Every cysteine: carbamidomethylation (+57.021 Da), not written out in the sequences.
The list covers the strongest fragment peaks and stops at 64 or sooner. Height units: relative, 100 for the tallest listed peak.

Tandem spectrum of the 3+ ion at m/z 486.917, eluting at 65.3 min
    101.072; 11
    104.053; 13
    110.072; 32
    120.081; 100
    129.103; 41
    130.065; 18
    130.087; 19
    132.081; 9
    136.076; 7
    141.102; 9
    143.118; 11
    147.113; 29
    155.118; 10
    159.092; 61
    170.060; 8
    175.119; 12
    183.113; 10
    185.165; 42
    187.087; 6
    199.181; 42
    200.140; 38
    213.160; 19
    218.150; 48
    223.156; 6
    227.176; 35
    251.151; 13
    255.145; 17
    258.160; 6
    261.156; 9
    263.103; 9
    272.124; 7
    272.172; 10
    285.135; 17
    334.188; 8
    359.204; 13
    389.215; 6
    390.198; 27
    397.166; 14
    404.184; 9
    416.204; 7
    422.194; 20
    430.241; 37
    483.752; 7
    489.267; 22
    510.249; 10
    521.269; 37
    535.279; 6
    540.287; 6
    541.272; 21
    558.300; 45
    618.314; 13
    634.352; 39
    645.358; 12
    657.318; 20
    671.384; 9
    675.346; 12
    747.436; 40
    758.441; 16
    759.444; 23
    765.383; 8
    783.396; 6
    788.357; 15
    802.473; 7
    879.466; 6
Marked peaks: [(175.119, "y1 +R"), (272.172, "y2 +P"), (359.204, "y3 +S"), (430.241, "y4 +A"), (558.300, "y5 +Q"), (671.384, "y6 +I"), (397.166, "b3 +MQH"), (510.249, "b4 +L"), (657.318, "b5 +F"), (788.357, "b6 +M"), (255.145, "y2-NH3"), (540.287, "y5-H2O"), (541.272, "y5-NH3"), (101.072, "immonium Q"), (104.053, "immonium M"), (110.072, "immonium H"), (120.081, "immonium F")]
Candidate peptides: {"MQHLFMIQASPR": "99%"}
Calculated mass: 1457.7272 Da; Bonds covered: 9 of 11; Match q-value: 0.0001; Species: Dicentrarchus labrax; Neutral mass: 1457.729 Da; Order taken from the database: M1-H3

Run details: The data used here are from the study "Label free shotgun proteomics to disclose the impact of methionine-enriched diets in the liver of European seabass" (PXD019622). The sample is from Dicentrarchus labrax. Recorded for this sample: material: liver; time: 85 days of feeding. Proteolytic enzyme: trypsin. Spectra from Q Exactive.